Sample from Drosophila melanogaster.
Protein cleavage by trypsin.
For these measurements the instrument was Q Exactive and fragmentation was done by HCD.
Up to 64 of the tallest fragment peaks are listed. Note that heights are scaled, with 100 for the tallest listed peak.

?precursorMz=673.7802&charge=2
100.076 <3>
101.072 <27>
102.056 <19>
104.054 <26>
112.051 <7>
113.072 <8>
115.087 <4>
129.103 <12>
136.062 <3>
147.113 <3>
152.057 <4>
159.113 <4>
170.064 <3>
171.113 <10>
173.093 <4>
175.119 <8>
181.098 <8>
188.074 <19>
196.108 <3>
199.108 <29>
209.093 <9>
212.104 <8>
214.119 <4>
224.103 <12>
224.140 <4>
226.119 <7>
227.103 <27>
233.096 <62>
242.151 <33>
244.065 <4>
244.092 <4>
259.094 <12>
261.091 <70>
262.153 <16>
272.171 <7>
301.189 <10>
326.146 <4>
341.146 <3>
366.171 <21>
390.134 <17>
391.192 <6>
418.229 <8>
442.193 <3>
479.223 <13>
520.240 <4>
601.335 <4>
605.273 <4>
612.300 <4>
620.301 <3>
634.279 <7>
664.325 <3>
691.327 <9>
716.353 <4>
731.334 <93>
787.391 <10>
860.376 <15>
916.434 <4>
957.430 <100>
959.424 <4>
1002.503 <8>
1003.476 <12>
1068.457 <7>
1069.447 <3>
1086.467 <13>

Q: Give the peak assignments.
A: y1 = 175.119 | y2 = 262.153 | y3 = 391.192 | y4 = 520.240 | y5 = 634.279 | y6 = 731.334 | y6²⁺ = 366.171 | y7 = 860.376 | y8 = 957.430 | y8²⁺ = 479.223 | y9 = 1086.467 | b2 = 261.091 | b3 = 390.134 | y9-H2O = 1068.457 | y9-NH3 = 1069.447 | a2 = 233.096 | internal-EP-CO = 199.108 | internal-EP-H2O = 209.093 | internal-PN = 212.104 | internal-EP = 227.103 | internal-NE = 244.092 | internal-EE = 259.094 | internal-EPN = 341.146 | immonium E = 102.056 | immonium M = 104.054

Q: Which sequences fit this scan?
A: {"MEEPEPNEESR": "99%"}

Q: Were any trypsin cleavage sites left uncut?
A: None were missed.